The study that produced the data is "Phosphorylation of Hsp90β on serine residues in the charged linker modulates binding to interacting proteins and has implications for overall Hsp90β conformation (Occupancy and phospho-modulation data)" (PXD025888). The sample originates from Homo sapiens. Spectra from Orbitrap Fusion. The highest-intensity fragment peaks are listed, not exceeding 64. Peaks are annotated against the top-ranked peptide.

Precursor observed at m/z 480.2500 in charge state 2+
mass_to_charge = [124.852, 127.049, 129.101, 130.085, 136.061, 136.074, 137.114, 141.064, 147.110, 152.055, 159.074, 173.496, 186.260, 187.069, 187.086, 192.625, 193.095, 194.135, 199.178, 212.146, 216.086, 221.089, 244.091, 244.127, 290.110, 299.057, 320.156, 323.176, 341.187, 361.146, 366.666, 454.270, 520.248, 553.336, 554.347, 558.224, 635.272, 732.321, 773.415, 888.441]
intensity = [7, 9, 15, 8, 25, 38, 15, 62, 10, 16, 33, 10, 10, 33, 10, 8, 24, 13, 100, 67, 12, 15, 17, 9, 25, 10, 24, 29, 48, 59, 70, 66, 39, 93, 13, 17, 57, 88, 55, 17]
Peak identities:
y2+ +GK(+8.01)	212.146
y3+ +E	341.187
y4+ +L	454.270
y5+ +V	553.336
y7+ +GY	773.415
y8+ +D	888.441
b2+ +AD	187.069
b3+ +G	244.091
y1-H2O+	137.114
y2-H2O+	194.135
y3-H2O+	323.176
a2+	159.074
internal GYV	320.156
imm. Y	136.074
y5+ M+1	554.347
Proposed sequence: ADGYVLEGK(+8.01) (secure)
Calculated mass: 958.4851 Da; Protein match: Small ribosomal subunit protein eS8 (RPS8, P62241); Protein positions: 185-193; Precursor neutral mass: 958.485 Da; Residues the ladder does not order: G8-K9